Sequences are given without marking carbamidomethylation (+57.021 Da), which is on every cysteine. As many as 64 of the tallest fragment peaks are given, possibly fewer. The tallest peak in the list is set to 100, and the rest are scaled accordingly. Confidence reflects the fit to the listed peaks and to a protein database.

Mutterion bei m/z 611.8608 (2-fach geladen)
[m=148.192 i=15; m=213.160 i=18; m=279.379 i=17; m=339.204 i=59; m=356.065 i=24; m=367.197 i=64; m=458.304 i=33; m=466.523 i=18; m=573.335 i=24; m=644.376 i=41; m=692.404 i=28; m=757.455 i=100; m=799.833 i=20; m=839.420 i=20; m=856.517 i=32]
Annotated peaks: 458.304 y4+ | 573.335 y5+ | 644.376 y6+ | 757.455 y7+ | 856.517 y8+ | 367.197 b4+ | 339.204 a4+ | 213.160 int(LV)
First choice: [Gln->pyro-Glu]-QAALVLADALVR
Confidence: 90%
Molecular formula: C55H95N15O16
Theoretical neutral mass: 1221.7081 Da
Precursor error: -0.9 ppm
Share of listed intensity explained: 72%
Bonds covered: 5 of 11
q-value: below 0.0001
Order taken from the database: Q1-L4, A9-R12

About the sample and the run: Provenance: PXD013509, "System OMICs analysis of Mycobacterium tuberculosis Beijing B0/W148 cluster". Source organism: Mycobacterium tuberculosis. Digestion: trypsin. Spectra from Q Exactive.